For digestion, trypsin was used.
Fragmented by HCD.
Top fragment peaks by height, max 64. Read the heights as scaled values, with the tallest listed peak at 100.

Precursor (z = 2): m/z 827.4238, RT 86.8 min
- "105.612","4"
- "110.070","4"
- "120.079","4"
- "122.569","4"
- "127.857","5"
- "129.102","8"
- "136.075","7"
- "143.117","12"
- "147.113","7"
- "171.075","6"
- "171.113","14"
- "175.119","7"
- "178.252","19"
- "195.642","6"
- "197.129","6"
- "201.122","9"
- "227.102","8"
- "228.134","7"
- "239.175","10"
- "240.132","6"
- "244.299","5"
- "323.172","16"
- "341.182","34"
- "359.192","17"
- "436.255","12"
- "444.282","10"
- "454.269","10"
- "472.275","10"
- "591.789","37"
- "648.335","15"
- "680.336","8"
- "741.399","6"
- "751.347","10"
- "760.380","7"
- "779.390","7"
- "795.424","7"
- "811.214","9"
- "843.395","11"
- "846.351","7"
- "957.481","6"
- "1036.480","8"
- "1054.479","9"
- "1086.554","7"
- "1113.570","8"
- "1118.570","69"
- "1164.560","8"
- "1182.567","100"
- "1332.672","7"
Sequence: GLSTLPEIYEKM(+15.99)EK [very likely, 90%]
Mass error: -0.0 ppm; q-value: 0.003; Peptide ends: one end was not made by the enzyme
Peak identities: 129.10 = y1-H2O, 136.08 = immonium Y, 143.12 = a2, 147.11 = y1, 171.11 = b2, 201.12 = int LS, 227.10 = int PE, 240.13 = b3-H2O, 341.18 = b4-H2O, 359.19 = b4, 444.28 = a5, 454.27 = b5-H2O, 472.28 = b5, 591.79 = y9++, 648.34 = y10++, 680.34 = y5, 779.39 = y6-CH4SO, 795.42 = precursor-CH4SO++, 843.40 = y6, 1118.57 = y9-CH4SO, 1164.56 = y9-H2O, 1182.57 = y9